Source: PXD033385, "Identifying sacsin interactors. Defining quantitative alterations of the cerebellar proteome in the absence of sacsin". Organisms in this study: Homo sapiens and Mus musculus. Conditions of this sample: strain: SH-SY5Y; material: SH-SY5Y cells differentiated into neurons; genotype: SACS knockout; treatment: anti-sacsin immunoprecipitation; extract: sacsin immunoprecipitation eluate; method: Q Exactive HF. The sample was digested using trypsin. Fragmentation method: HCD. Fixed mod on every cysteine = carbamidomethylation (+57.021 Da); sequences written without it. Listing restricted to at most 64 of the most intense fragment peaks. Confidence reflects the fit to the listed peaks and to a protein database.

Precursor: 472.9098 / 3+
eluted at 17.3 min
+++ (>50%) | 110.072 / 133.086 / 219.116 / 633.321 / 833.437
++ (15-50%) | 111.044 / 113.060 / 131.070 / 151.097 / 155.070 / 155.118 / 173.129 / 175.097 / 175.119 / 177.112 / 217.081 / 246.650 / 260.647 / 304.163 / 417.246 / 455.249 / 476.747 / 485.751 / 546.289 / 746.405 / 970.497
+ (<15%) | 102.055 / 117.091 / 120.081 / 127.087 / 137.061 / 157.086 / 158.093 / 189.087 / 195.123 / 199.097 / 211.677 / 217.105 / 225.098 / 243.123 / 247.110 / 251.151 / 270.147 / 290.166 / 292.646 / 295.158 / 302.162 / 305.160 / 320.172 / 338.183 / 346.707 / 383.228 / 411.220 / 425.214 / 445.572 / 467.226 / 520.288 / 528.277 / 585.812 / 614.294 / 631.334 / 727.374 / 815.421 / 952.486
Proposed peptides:
1. M[Oxidation]VSIHSLSELER (99%)
PTMs: oxidation on M1
Elemental formula: C59H101N17O21S
Precursor error: -0.2 ppm
Intensity explained: 55%
Cleavages seen: 9 of 11
Neutral mass: 1415.708 Da
Residues whose order the peaks leave open: M1-V2, S3-I4
Ions assigned:
mz,ion
175.119,y1
304.163,y2
417.246,y3
546.289,y4
633.321,y5
746.405,y6
833.437,y7
970.497,y8
485.751,y8^2
585.812,y10^2
247.110,b2
292.646,b5^2
158.093,y1-NH3
528.277,y4-H2O
815.421,y7-H2O
952.486,y8-H2O
476.747,y8-H2O^2
270.147,b3-CH4SO
383.228,b4-CH4SO
520.288,b5-CH4SO
219.116,a2
189.087,SE-CO internal
217.081,SE internal
225.098,HS internal
251.151,IH internal
320.172,SIH-H2O internal
338.183,SIH internal
425.214,SIHS internal
102.055,immonium E
110.072,immonium H